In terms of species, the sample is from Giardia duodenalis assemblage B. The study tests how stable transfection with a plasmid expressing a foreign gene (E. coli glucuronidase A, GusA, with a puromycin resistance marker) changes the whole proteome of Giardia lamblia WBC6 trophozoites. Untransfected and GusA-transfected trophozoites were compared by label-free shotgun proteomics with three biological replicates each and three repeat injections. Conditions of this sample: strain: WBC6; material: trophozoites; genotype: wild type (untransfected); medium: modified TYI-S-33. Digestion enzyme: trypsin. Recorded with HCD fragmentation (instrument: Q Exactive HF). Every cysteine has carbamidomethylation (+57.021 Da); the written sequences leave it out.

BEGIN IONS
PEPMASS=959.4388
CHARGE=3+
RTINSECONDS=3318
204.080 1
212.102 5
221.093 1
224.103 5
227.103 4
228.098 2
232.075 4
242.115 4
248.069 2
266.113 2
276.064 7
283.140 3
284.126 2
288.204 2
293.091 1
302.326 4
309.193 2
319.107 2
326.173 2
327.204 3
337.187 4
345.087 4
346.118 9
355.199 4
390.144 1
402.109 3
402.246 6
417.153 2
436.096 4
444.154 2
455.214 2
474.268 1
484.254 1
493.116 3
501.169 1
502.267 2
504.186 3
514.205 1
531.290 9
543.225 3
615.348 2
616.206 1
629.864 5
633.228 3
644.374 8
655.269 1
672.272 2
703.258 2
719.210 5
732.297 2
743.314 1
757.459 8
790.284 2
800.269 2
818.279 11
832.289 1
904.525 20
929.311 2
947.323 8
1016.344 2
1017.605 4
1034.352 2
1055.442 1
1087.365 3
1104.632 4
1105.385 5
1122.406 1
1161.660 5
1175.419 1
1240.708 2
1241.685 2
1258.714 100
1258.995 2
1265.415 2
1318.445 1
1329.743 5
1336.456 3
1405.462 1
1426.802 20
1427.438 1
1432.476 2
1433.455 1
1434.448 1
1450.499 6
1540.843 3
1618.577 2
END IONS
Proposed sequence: DCCGPEVESACANPAPGSIFLLENLR 0.99
Modified residues: only the fixed ones | Precursor mass error: +0.2 ppm | Cleavages seen: 22 of 25 | Order taken from the database: D1-C2, P5-E6, L25-R26
Ions assigned: {"y(11)": 1258.714, "y(13)": 1426.802, "y(7)": 904.525, "b(7)": 818.279, "y(4)": 531.290, "int CAN": 346.118, "y(6)": 757.459, "y(5)": 644.374, "b(8)": 947.323, "b(2)": 276.064, "y(3)": 402.246, "b(13)": 1450.499, "b(6)": 719.210, "y(11)^2": 629.864, "b(10)": 1105.385, "y(10)": 1161.660, "y(12)": 1329.743, "int PGS-H2O": 224.103, "int NP": 212.102, "y(9)": 1104.632, "int AC": 232.075, "int PGS": 242.115, "int PGSI": 355.199, "b(3)": 436.096, "y(8)": 1017.605, "int PE": 227.103, "b(12)": 1336.456, "int ANP": 283.140, "y(14)": 1540.843, "b(4)": 493.116, "b(9)": 1034.352, "b(15)": 1618.577, "int PEVE": 455.214, "b(11)": 1265.415, "y(11)-NH3": 1241.685, "int GPE": 284.126, "int GPE-H2O": 266.113, "b(7)-H2O": 800.269, "int CGPE": 444.154, "b(13)-H2O": 1432.476, "int PGSIF": 502.267, "y(2)": 288.204, "b(8)-H2O": 929.311, "int ACAN": 417.153, "a(7)": 790.284, "int PGSIFL": 615.348, "a(2)": 248.069, "int SAC": 319.107, "y(11)-H2O": 1240.708, "b(9)-H2O": 1016.344, "int AC-CO": 204.080, "b(12)-H2O": 1318.445, "int SACA": 390.144}